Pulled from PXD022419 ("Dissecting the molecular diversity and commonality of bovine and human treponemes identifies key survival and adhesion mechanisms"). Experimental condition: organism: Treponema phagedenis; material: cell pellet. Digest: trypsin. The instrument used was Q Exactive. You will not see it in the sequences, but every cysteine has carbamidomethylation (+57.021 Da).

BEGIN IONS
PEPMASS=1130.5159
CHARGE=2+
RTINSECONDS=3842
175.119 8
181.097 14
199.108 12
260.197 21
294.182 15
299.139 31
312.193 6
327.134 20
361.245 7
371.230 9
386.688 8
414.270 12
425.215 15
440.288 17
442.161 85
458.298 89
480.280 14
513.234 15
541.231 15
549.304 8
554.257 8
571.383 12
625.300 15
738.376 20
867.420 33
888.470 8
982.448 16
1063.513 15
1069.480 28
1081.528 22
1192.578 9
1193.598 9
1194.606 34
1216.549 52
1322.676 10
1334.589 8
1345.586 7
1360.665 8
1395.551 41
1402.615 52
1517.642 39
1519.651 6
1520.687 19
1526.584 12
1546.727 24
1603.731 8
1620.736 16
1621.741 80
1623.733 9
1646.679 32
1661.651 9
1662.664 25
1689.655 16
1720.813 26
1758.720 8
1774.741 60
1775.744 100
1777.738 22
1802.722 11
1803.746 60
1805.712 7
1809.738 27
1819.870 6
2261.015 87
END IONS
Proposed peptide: YYDVVTCQTQDMYLPTLK with a sodium ion in place of a proton (+21.982 Da); the site is not settled (very likely)
Identified fragments: y2 = 260.197, y3 = 361.245, y4 = 458.298, y5 = 571.383, y13 = 1620.736, b2 = 327.134, b3 = 442.161, b4 = 541.231, b11 = 1395.551, b12 = 1526.584, b13 = 1689.655, y4-H2O = 440.288, a2 = 299.139, a4 = 513.234, a13 = 1661.651, int. LPT-H2O = 294.182, int. LPT = 312.193